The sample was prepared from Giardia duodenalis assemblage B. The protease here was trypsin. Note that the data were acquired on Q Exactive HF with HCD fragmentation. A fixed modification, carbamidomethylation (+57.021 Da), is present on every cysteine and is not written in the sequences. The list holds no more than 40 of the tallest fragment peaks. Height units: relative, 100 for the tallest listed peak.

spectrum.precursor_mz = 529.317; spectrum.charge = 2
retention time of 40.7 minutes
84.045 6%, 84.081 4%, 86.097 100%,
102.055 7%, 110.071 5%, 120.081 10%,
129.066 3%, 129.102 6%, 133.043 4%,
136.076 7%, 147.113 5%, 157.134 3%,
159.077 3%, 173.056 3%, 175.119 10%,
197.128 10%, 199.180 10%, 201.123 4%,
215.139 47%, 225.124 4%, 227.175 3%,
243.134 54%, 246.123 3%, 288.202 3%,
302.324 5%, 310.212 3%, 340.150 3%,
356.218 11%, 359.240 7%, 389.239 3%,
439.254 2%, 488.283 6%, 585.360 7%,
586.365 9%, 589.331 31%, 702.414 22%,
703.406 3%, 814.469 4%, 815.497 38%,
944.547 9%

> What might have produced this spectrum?
IELITEALR
P(correct): 99%

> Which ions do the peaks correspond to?
86.097 imm. L/I, 243.134 b2, 215.139 a2, 815.497 y7, 589.331 y5, 702.414 y6, 356.218 b3, 199.180 LI-CO internal, 175.119 y1, 944.547 y8, 102.055 imm. E, 359.240 y3, 488.283 y4, 84.045 imm. E-H2O, 225.124 b2-H2O, 227.175 LI internal, 288.202 y2

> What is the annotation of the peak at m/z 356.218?
m/z 356.218 is identified as b3, representing the first 3 residues (IEL), charge 1+.